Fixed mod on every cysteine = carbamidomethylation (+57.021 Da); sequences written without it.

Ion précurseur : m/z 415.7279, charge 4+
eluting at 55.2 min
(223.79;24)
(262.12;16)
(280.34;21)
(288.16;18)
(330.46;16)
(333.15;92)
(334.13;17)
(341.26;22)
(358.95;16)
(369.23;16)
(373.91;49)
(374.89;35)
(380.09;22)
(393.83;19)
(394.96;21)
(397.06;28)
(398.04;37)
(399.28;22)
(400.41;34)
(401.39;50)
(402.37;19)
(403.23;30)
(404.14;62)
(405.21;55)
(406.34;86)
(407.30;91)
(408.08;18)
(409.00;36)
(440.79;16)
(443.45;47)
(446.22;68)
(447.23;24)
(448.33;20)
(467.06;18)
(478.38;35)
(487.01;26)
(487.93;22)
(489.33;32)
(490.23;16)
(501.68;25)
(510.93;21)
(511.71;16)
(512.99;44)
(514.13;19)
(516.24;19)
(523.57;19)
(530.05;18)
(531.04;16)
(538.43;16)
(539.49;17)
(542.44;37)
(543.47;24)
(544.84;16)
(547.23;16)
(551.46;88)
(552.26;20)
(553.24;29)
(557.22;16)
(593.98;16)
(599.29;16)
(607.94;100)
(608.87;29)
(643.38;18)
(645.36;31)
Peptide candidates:
- GAGTDEKVLTEIIASR, almost certain, 99%
Molecular formula: C70H122N20O26
Monoisotopic mass: 1658.8839 Da
Mass error: -0.9 ppm
Bonds covered: 5 of 15
Stretches of unproven order: G1-T10, S15-R16
Identified fragments:
262.12 → y2
333.15 → y3
446.22 → y4
487.01 → b10++
551.46 → b11++
607.94 → b12++
447.23 → y4 M+1

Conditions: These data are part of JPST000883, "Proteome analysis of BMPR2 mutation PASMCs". Organism of origin: Mus musculus. Digestion was done with trypsin. The measurements were made on Orbitrap Fusion ETD. Fragment masses are of low resolution, good to about 0.5 m/z.